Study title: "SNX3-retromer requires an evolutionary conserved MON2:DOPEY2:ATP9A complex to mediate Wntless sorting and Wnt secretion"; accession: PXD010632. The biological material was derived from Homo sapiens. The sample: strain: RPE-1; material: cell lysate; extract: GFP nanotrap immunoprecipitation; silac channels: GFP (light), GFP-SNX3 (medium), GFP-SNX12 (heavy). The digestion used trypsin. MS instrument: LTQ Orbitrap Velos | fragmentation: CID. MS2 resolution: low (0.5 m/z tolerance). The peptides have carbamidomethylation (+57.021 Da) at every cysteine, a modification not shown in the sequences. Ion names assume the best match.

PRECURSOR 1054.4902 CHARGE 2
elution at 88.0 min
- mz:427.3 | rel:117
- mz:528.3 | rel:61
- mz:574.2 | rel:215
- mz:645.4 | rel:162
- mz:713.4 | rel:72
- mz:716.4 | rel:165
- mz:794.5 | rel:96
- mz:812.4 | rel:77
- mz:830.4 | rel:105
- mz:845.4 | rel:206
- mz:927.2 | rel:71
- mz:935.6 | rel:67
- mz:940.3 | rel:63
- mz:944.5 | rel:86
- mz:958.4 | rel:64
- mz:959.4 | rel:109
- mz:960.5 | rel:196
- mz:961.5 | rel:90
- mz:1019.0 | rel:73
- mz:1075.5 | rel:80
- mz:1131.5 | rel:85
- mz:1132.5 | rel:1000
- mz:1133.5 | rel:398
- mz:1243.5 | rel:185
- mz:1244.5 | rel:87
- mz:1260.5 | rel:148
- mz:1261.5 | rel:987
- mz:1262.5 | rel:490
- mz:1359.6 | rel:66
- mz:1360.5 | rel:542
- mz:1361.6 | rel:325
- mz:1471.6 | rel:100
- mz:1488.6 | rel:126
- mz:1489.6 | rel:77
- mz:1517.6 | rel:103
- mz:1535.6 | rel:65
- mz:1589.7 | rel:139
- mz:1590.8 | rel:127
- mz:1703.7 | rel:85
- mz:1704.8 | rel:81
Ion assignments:
y3 427.3
y4 574.2
y5 645.4
y6 716.4
b8-NH3 830.4
y7 845.4
y17-H2O 2+ 944.5
b9-H2O 958.4
b9-NH3 959.4
y8 960.5
y8 isotope 961.5
y9 1075.5
b11-NH3 1131.5
y10 1132.5
y10 isotope 1133.5
y11-H2O 1243.5
y11 1261.5
y11 isotope 1262.5
y12 1360.5
y12 isotope 1361.6
y13-NH3 1471.6
y13 1488.6
y13 isotope 1489.6
b15-NH3 1517.6
y14 1589.7
y14 isotope 1590.8
y15 1703.7
y15 isotope 1704.8
Proposed sequence: TTTTNTQVEGDDEAAFLER[+10.0083] 0.99
Mods: a heavy SILAC label on R19 | Backbone bonds with an ion: 13 of 18 | Source protein: Caldesmon (CALD1, Q05682) | Location: 81-99 | Protein's organism: Homo sapiens | Observed mass: 2106.966 Da